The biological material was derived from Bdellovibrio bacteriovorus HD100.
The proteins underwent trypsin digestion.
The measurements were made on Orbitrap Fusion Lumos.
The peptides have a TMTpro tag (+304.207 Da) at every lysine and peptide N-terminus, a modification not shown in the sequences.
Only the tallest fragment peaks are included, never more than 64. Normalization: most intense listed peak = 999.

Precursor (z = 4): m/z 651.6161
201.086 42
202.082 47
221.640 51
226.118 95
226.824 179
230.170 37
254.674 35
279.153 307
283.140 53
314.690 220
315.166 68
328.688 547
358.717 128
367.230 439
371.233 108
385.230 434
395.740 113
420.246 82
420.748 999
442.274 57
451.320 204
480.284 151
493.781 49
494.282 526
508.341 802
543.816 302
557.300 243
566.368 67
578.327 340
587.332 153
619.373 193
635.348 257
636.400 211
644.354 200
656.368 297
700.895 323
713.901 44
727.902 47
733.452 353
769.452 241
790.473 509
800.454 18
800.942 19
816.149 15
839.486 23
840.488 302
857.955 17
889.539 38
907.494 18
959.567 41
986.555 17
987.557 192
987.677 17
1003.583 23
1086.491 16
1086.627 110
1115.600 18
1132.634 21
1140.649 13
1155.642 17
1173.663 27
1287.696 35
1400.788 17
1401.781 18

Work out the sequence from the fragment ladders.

Neutral precursor mass: 2602.435 Da, from m/z 651.6161 at charge 4+.

y series from the C-terminal end, starting value H2O + H+ (19.018):
y1 451.320: +432.302 = K(+304.21)
y2 508.341: +57.021 = G
y3 636.400: +128.059 = Q
y4 733.452: +97.052 = P
y5 790.473: +57.021 = G
y6 889.539: +99.066 = V
y7 1003.583: +114.044 = N
y8 1132.634: +129.051 = E
Subtracting the last y ion from MH+: 1470.81 = a stretch of undetermined residues

b series | from N-terminus | start H+ (1.007):
b1 442.274: +441.267 = H with the terminal +304.21
b2 557.300: +115.026 = D
b3 656.368: +99.068 = V
b4 769.452: +113.084 = L/I
b5 840.488: +71.036 = A
b6 987.557: +147.069 = F
b7 1086.627: +99.070 = V
b8 1173.663: +87.036 = S
b9 1287.696: +114.033 = N
b10 1400.788: +113.092 = L/I

b 1400.788 plus y 1132.634 differs from the neutral mass plus two protons by 71.03 = A

The peptide HDVIAFVSNLAENVGPQGK is the match, with a theoretical mass of 2602.436 Da. Note that the steps do not separate L from I.

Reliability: confident, 99%
Identified fragments:
- y1, 451.320
- y2, 508.341
- y2^2+, 254.674
- y3, 636.400
- y4, 733.452
- y4^2+, 367.230
- y5, 790.473
- y5^2+, 395.740
- y6, 889.539
- y7, 1003.583
- y8, 1132.634
- b1, 442.274
- b1^2+, 221.640
- b2, 557.300
- b2^2+, 279.153
- b3, 656.368
- b3^2+, 328.688
- b4, 769.452
- b4^2+, 385.230
- b5, 840.488
- b5^2+, 420.748
- b6, 987.557
- b6^2+, 494.282
- b7, 1086.627
- b7^2+, 543.816
- b8, 1173.663
- b8^2+, 587.332
- b9, 1287.696
- b9^2+, 644.354
- b10, 1400.788
- b10^2+, 700.895
- b12^2+, 800.942
- b13^2+, 857.955
- b14^2+, 907.494
- y3-NH3, 619.373
- y4-NH3^2+, 358.717
- y7-NH3, 986.555
- y7-NH3^2+, 493.781
- y8-NH3, 1115.600
- b8-H2O, 1155.642
- b8-H2O^2+, 578.327
- b9-H2O^2+, 635.348
- b11-NH3^2+, 727.902
- a6, 959.567
- internal AE, 201.086
- internal SN, 202.082
- internal PQ, 226.118
- internal GPQ, 283.140
- internal SNL, 315.166
- b10 isotope, 1401.781